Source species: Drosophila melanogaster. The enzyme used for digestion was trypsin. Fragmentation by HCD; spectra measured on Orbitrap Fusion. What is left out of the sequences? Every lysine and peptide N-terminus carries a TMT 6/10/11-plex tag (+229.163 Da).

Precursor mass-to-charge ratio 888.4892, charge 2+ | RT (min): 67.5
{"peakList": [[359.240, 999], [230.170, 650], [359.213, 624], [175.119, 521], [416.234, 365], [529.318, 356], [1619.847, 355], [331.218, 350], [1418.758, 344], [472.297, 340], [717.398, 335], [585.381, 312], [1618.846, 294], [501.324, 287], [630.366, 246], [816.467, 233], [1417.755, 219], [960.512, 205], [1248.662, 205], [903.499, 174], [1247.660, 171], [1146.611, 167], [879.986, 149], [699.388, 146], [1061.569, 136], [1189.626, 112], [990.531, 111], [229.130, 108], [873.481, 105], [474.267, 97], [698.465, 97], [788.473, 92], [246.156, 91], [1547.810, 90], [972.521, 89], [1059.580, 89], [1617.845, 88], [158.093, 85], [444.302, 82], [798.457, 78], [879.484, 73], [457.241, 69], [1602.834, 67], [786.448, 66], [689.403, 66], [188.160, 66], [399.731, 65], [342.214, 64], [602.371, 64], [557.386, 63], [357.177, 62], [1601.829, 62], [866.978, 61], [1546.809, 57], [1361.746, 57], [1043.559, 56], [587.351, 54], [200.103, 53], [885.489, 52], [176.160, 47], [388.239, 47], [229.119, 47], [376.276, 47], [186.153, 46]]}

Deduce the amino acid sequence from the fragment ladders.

The precursor appears at m/z 888.4892 with charge 2+; its neutral mass is 1774.964 Da.

y series read C-terminus first; origin at water plus a proton (19.018):
y1 175.119: +156.101 = R
y2 246.156: +71.037 = A
y3 359.240: +113.084 = L/I
y4 474.267: +115.027 = D
y5 587.351: +113.084 = L/I
y7 786.448: +199.097 = a gap that may be A + Q (this step gives no order)
y8 873.481: +87.033 = S
y9 960.512: +87.031 = S
y10 1059.580: +99.068 = V
y11 1146.611: +87.031 = S
y12 1247.660: +101.049 = T
Last y ion to MH+: 528.31 = a gap that may be L/I + W, after taking off the terminal +229.16 (this step gives no order)

Reading from the N-terminal end, the b series starts at a proton (1.007):
b1 359.213: +358.206 = E with the terminal +229.16
b2 416.234: +57.021 = G
b3 529.318: +113.084 = L/I
b4 630.366: +101.048 = T
b5 717.398: +87.032 = S
b6 816.467: +99.069 = V
b7 903.499: +87.032 = S
b8 990.531: +87.032 = S
b9 1061.569: +71.038 = A
b10 1189.626: +128.057 = Q

EGLTSVSSAQLDLAR, calculated mass 1774.963 Da, is the peptide that was matched. The steps do not tell L from I, so the letters chosen there are not shown by the ladders.

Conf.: confident
Peak assignments: 158.093 (y1-NH3), 175.119 (y1), 200.103 (internal-AQ), 229.119 (internal-LD), 229.130 (y2-NH3), 230.170 (cleaved tag), 246.156 (y2), 331.218 (a1), 342.214 (y3-NH3), 357.177 (internal-QLD), 359.213 (b1), 359.240 (y3), 388.239 (a2), 416.234 (b2), 457.241 (y4-NH3), 474.267 (y4), 501.324 (a3), 529.318 (b3), 587.351 (y5), 602.371 (a4), 630.366 (b4), 689.403 (a5), 699.388 (b5-H2O), 717.398 (b5), 786.448 (y7), 788.473 (a6), 798.457 (b6-H2O), 816.467 (b6), 873.481 (y8), 879.484 (precursor-H2O(2+)), 879.986 (precursor-H2O(2+) iso1), 885.489 (b7-H2O), 903.499 (b7), 960.512 (y9), 972.521 (b8-H2O), 990.531 (b8), 1043.559 (b9-H2O), 1059.580 (y10), 1061.569 (b9), 1146.611 (y11), 1189.626 (b10), 1247.660 (y12), 1248.662 (y12 iso1)